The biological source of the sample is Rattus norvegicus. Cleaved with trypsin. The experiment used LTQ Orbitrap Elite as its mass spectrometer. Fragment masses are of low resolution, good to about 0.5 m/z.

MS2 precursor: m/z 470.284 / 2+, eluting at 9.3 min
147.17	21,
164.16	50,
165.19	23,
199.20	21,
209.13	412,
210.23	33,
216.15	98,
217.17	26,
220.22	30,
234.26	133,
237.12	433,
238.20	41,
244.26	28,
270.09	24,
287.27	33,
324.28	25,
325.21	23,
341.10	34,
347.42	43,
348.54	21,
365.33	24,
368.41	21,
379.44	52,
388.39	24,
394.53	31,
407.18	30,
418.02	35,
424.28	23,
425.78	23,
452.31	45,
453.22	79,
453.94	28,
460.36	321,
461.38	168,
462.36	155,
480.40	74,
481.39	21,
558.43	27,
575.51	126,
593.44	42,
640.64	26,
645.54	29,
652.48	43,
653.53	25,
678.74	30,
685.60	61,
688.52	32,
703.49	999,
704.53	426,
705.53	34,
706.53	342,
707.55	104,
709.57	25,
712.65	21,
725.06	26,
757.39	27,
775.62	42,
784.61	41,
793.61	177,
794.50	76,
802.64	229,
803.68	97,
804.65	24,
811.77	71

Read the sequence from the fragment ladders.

The neutral mass calculated from the precursor m/z 470.284 and charge 2+ is 938.553 Da.

Starting from water plus a proton (19.018), the y series reads from the C-terminus:
y1 147.17: +128.15 = K/Q
y2 234.26: +87.09 = S
y4 460.36: +226.10 = a gap consistent with E + P, or L/I + L/I
y5 575.51: +115.15 = D
y6 703.49: +127.98 = K/Q
y7 802.64: +99.15 = V
What is left from the last y ion to MH+: 136.92 = H

Reading from the N-terminal end, the b series starts at a proton (1.007):
b2 237.12: +236.11 = a gap consistent with H + V
b3 365.33: +128.21 = K/Q
b4 480.40: +115.07 = D
b5 593.44: +113.04 = L/I
b6 706.53: +113.09 = L/I
b7 793.61: +87.08 = S
From the final b ion to the full peptide (MH+, water subtracted): 127.94 = K/Q

We match the spectrum to HVKDLLSK, calculated mass 938.555 Da. Telling L from I or K from Q takes more than these masses.

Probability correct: 99%
Interpreted peaks: y1 at 147.17; a2 at 209.13; y2 at 234.26; b2 at 237.12; b3 at 365.33; y4 at 460.36; b4 at 480.40; b4 iso1 at 481.39; y5-17 at 558.43; y5 at 575.51; b5 at 593.44; y6-18 at 685.60; b6-18 at 688.52; y6 at 703.49; y6 iso1 at 704.53; b6 at 706.53; b6 iso1 at 707.55; b7-18 at 775.62; y7-18 at 784.61; b7 at 793.61; b7 iso1 at 794.50; y7 at 802.64; y7 iso1 at 803.68